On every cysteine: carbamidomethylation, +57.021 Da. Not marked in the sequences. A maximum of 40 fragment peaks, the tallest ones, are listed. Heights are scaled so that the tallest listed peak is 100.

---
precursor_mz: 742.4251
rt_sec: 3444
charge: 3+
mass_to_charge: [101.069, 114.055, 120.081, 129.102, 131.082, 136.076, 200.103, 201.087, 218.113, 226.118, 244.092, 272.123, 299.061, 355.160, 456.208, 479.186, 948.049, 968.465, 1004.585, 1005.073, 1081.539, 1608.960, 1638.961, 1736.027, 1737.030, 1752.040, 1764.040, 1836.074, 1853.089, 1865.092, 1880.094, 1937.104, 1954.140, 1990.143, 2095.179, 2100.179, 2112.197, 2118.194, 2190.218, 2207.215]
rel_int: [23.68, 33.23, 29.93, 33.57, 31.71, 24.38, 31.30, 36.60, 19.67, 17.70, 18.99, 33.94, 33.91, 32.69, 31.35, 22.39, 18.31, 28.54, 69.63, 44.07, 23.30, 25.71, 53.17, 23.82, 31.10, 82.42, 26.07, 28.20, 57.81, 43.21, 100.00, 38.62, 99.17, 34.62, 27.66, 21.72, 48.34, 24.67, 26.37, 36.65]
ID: [Acetyl]-AGTTTIEAVKRKIQVLQQQA [probable]
Formula: C96H169N29O31 | Mass error: -0.2 ppm | Explained intensity: 60% | Backbone bonds with an ion: 7 of 19 | Taxon: Mus musculus | Measured neutral mass: 2224.253 Da | Order not fixed by the main ion series: G2-T3, T5-V15, Q19-A20
Matched peaks: 218.113 y2+ | 1853.089 y16+ | 1954.140 y17+ | 2112.197 y19+ | 114.055 b1+ | 272.123 b3+ | 1638.961 b15+ | 1752.040 b16+ | 1880.094 b17+ | 1004.585 b18++ | 200.103 y2-H2O+ | 201.087 y2-NH3+ | 1836.074 y16-NH3+ | 1937.104 y17-NH3+ | 2095.179 y19-NH3+ | 355.160 b4-H2O+ | 456.208 b5-H2O+ | 1990.143 b18-H2O+ | 2118.194 b19-H2O+

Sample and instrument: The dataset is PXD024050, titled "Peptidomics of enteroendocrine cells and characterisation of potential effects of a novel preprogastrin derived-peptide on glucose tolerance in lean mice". Species: Mus musculus. The peptides were analyzed without enzymatic digestion. Instrument for these spectra: Q Exactive.